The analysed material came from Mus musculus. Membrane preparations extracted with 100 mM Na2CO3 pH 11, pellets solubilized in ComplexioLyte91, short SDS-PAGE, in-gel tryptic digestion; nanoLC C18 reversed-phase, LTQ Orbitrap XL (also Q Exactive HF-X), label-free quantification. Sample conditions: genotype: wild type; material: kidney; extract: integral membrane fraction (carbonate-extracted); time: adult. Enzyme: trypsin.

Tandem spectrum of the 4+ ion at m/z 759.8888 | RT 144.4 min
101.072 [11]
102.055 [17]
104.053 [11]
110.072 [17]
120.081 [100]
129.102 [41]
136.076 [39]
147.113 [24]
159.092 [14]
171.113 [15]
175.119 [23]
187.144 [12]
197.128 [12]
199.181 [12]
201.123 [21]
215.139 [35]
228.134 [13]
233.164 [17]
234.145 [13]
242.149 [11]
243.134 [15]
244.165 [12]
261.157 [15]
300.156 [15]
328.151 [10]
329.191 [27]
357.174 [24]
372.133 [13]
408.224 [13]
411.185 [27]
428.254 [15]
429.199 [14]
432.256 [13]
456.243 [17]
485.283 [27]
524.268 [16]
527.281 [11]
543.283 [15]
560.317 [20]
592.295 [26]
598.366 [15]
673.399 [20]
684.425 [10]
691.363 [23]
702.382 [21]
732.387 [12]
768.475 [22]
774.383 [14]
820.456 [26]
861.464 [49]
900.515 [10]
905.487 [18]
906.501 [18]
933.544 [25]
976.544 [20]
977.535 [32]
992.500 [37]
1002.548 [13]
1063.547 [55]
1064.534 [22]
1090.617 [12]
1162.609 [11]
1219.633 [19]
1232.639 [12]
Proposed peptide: TKGQPFDPTFLIGC(+57.02)APC(+57.02)NVIADILFNK (confidence 90%)
Elemental formula: C138H214N34O39S2
Precursor error: +0.4 ppm
Share of listed intensity explained: 24%
Backbone bonds with an ion: 8 of 26
Source protein: Cytochrome P450 2E1 (Cyp2e1, Q05421)
Protein positions: 161-187
Order not fixed by the main ion series: T1-D7, P8-L11, I12-A15, P16-V19, A21-L24
Fragment annotation: 120.081 = imm F, 129.102 = y1-H2O, 820.456 = y7, 933.544 = y8, 147.113 = y1, 702.382 = y12^2, 261.157 = y2, 774.383 = b7, 408.224 = y3, 732.387 = y6-NH3, 1232.639 = b11, 101.072 = imm Q